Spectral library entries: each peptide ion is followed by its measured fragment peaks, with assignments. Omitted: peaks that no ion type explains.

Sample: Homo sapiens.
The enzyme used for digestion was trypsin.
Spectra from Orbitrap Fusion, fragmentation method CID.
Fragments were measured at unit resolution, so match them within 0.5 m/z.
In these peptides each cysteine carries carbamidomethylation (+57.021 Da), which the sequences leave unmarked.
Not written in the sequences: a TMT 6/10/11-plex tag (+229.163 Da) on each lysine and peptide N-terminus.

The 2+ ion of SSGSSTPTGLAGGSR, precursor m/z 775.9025
736.3 <999> "b6"
815.5 <838> "y9"
767.1 <731> "precursor-H2O++"
1104.6 <416> "b10"
548.3 <415> "b4"
816.4 <354> "y9 13C"
1234.6 <349> "y14"
1147.7 <317> "y13"
718.3 <316> "y8 or b6-H2O"
635.3 <293> "b5"
916.5 <287> "y10"
1175.7 <246> "b11"
991.6 <226> "b9"
1003.6 <219> "y11"
617.3 <217> "y7 or b5-H2O"
1090.5 <214> "y12"
376.2 <207> "y4 or a2"
1176.6 <202> "b11 13C"
1235.7 <191> "y14 13C"
708.4 <177> "a6"
317.2 <160> "b1"
ID confidence: 99%